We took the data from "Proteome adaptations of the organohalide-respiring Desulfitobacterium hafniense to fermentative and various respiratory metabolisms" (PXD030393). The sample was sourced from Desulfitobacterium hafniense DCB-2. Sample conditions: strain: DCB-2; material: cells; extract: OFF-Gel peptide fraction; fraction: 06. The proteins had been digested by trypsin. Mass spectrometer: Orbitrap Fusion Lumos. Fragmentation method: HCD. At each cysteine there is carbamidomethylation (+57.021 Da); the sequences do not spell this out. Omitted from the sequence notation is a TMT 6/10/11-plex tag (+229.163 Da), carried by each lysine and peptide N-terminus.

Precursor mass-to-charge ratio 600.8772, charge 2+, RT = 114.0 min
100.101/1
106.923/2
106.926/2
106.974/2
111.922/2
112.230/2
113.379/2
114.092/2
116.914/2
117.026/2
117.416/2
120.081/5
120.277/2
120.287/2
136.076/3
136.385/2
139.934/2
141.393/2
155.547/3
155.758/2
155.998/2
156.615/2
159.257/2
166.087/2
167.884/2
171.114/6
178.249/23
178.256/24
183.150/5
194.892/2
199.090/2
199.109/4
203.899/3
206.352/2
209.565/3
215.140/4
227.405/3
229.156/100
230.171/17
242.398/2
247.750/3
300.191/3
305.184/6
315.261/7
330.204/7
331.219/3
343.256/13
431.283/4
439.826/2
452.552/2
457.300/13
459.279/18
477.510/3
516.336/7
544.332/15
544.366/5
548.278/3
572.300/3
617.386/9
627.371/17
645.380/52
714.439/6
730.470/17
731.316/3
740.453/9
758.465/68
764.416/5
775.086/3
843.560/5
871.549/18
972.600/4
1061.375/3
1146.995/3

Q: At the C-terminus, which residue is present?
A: Residue: leucine or isoleucine (L/I).

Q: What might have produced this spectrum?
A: LNSTLITPL
Certainty: very high

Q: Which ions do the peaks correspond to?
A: y2 at 229.156 | y3 at 330.204 | b1 at 343.256 | b2 at 457.300 | b3 at 544.332 | b4 at 645.380 | b5 at 758.465 | b6 at 871.549 | b7 at 972.600 | y1-18 at 114.092 | b4-18 at 627.371 | b5-18 at 740.453 | a1 at 315.261 | a3 at 516.336 | a4 at 617.386 | a5 at 730.470 | a6 at 843.560 | int. TP-28 at 171.114 | int. TP at 199.109 | int. TL at 215.140 | cleaved tag at 230.171

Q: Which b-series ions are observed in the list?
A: b1, b2, b3, b4, b5, b6 and b7.